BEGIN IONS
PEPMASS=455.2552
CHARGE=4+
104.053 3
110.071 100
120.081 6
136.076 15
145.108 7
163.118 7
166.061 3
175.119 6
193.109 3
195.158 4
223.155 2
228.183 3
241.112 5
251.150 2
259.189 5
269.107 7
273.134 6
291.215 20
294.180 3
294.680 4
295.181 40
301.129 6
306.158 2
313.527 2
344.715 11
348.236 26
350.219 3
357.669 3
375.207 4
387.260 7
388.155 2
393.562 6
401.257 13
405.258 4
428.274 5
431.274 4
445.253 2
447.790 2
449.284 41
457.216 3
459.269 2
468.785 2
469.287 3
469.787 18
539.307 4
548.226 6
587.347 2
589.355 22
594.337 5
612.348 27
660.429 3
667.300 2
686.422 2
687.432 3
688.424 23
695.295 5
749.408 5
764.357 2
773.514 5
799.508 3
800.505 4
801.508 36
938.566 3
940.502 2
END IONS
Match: (itraq4)-K(itraq4)GDVLHMHYTGK(itraq4)
How sure: 99%
Chemical formula: C73[13C]9H132N21[15N]3O20S
Monoisotopic mass: 1816.9983 Da
Precursor error: -3.7 ppm
Intensity explained: 80%
Cleavages seen: 9 of 11
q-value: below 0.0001
Protein: Peptidyl-prolyl cis-trans isomerase FKBP2 (Fkbp2, P45878)
Species: Mus musculus
Measured neutral mass: 1816.992 Da
Fragment ions:
mz,ion
104.053,imm M
110.071,imm H
136.076,imm Y
145.108,tag ion
223.155,internal LH-CO
241.112,internal HM-CO
251.150,internal LH
269.107,internal HM
273.134,internal HY-CO
291.215,y1
295.181,b3++
301.129,internal HY
313.527,b6+++
344.715,b4++
348.236,y2
350.219,internal VLH
375.207,y5++
401.257,b5++
431.274,y3-H2O
449.284,y3
469.787,b6++
589.355,b3
594.337,y4-H2O
612.348,y4
660.429,a4
688.424,b4
749.408,y5
773.514,a5
801.508,b5
938.566,b6

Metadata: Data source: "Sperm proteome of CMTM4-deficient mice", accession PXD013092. The sample derives from Mus musculus. Recorded for this sample: material: sperm; itraq mix: Cmtm4 knockout and wild type. Cleaved with trypsin. Run on Q Exactive.